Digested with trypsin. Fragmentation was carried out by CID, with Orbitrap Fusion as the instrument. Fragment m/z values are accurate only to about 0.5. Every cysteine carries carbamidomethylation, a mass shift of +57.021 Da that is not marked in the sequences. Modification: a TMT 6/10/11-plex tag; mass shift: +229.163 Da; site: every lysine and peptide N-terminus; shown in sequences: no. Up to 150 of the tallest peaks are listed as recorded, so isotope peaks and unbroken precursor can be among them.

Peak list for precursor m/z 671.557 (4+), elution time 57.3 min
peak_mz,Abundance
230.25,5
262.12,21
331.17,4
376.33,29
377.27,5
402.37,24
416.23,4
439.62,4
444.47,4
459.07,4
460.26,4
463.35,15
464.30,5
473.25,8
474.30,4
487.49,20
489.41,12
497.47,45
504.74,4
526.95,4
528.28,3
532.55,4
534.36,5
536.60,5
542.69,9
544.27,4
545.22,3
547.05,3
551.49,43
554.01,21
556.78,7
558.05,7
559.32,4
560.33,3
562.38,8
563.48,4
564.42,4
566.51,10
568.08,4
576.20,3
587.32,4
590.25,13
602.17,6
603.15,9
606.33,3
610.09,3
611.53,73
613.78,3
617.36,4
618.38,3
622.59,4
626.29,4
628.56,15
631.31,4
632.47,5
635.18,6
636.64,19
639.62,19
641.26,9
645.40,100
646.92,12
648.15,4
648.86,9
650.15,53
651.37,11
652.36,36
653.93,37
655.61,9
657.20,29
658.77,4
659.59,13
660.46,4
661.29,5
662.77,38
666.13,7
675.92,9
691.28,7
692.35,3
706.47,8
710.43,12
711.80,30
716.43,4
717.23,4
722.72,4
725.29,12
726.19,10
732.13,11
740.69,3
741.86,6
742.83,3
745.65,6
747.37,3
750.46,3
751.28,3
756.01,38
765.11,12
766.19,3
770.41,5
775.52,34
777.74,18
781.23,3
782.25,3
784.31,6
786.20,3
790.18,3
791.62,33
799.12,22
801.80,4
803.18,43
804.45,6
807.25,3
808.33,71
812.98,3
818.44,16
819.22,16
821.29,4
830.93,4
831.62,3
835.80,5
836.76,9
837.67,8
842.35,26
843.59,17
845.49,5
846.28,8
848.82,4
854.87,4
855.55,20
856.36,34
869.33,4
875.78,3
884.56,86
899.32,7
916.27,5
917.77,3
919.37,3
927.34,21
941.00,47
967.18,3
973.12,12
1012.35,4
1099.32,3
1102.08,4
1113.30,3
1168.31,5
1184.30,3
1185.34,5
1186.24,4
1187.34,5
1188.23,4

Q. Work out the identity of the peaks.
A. 262.12 -> y2 | 402.37 -> y6++ | 487.49 -> y8++ | 497.47 -> b4++ | 551.49 -> y9++ or y4 | 554.01 -> b5++ | 611.53 -> b6++ | 666.13 -> y5 | 675.92 -> b7++ | 711.80 -> b14+++ | 732.13 -> y12++ | 756.01 -> b8++ | 765.11 -> b15+++ | 791.62 -> b9++ | 803.18 -> y6 | 808.33 -> b16+++ | 856.36 -> b10++ | 884.56 -> b11++ | 941.00 -> b12++

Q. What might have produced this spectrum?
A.
1) MCKDLDECAEGLHDCESR (99%)